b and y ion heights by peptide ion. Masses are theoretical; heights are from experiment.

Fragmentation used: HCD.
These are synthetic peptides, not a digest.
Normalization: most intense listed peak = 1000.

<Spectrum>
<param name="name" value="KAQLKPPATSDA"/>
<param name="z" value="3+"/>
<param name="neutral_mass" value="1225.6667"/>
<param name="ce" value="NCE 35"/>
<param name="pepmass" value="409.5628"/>
<mzs>205.082 333.719 417.763 441.282 200.139 328.198 382.245 468.287 666.430 511.803 569.377 292.114 658.304</mzs>
<intensities>1000 828 828 543 343 343 343 171 114 86 86 57 57</intensities>
<annotation>"y2" "b6++" "b8++" "b4" "b2" "b3" "b7++" "b9++" "b6" "b10++" "b5" "y3" "y7"</annotation>
</Spectrum>

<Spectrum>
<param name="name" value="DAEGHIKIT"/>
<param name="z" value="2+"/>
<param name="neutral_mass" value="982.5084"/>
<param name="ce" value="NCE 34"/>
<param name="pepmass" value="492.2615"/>
<mzs>187.071 510.194 120.066 623.278 751.373 233.150 432.732 361.245 334.708 668.409 399.229 474.329 434.748 306.197 316.114 797.452 376.190 864.457 611.388 373.135</mzs>
<intensities>1000 900 770 730 600 370 330 320 220 220 200 200 190 140 140 140 120 100 90 30</intensities>
<annotation>"b2" "b5" "y1" "b6" "b7" "y2" "b8++" "y3" "y6++" "y6" "y7++" "y4" "y8++" "y5++" "b3" "y7" "b7++" "b8" "y5" "b4"</annotation>
</Spectrum>

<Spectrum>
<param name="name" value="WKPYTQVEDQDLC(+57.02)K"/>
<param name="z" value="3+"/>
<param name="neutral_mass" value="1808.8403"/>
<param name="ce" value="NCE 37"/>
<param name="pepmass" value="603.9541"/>
<mzs>307.143 907.383 778.340 420.228 535.254 147.113 663.313 1006.451 315.182 804.404 338.676 676.345 575.298 1235.557 268.131</mzs>
<intensities>1000 390 380 340 270 210 190 150 130 100 60 40 30 30 20</intensities>
<annotation>"y2" "y7" "y6" "y3" "y4" "y1" "y5" "y8" "b2" "b6" "b5++" "b5" "b4" "y10" "y4++"</annotation>
</Spectrum>

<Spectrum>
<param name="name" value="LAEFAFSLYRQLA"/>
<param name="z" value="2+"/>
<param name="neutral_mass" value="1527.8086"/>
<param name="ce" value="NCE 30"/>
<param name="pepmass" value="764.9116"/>
<mzs>997.547 850.478 1068.584 185.128 314.171 650.362 1215.652 763.446 487.299 1344.695 532.277 461.239 1198.625 1326.684 203.139 1415.732 599.816 679.345 663.846 331.198 608.330 766.377 720.388</mzs>
<intensities>1000 880 700 670 570 450 360 280 220 170 160 150 120 120 70 70 50 50 40 30 30 20 10</intensities>
<annotation>"y8" "y7" "y9" "b2" "b3" "y5" "y10" "y6" "y4" "y11" "b5" "b4" "b10" "b11" "y2" "y12" "b10++" "b6" "b11++" "y3" "y10++" "b7" "b12++"</annotation>
</Spectrum>